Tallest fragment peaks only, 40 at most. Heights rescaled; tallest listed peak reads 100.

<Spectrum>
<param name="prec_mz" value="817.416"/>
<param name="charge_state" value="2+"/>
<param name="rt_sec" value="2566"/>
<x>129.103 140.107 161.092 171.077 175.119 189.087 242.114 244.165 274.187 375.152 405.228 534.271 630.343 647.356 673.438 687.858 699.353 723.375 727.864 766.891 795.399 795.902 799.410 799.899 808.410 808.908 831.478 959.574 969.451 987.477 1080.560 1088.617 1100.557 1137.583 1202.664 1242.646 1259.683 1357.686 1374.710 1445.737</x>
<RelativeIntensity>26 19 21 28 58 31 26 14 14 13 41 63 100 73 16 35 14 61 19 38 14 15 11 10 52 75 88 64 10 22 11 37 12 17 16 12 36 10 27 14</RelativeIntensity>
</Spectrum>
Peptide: TSADGNEKK[Propionyl]IEMVR
Certainty: very likely, 90%
PTMs: propionylation on K9
Intensity explained: 85%
Bond coverage: 13 of 13
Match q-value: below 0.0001
Protein: 14-3-3 protein gamma (YWHAG, P61981)
Protein positions: 70-83
Protein's organism: Homo sapiens
Peak assignments:
m/z 175.119: y1
m/z 274.187: y2
m/z 405.228: y3
m/z 534.271: y4
m/z 647.356: y5
m/z 831.478: y6
m/z 959.574: y7
m/z 1088.617: y8
m/z 1202.664: y9
m/z 1259.683: y10
m/z 630.343: y10(2+)
m/z 1374.710: y11
m/z 687.858: y11(2+)
m/z 1445.737: y12
m/z 723.375: y12(2+)
m/z 766.891: y13(2+)
m/z 189.087: b2
m/z 375.152: b4
m/z 987.477: b9
m/z 1100.557: b10
m/z 1242.646: y10-NH3
m/z 1357.686: y11-NH3
m/z 171.077: b2-H2O
m/z 242.114: b3-H2O
m/z 161.092: a2
m/z 808.410: precursor-H2O(2+)
m/z 808.908: precursor-NH3(2+)

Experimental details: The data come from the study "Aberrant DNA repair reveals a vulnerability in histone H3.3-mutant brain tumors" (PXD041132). Sample from Homo sapiens. Conditions of this sample: strain: U2OS; material: cells (histone gel bands from total extract). The proteins were cleaved with trypsin. The spectra come from Q Exactive HF, and fragmentation was by HCD.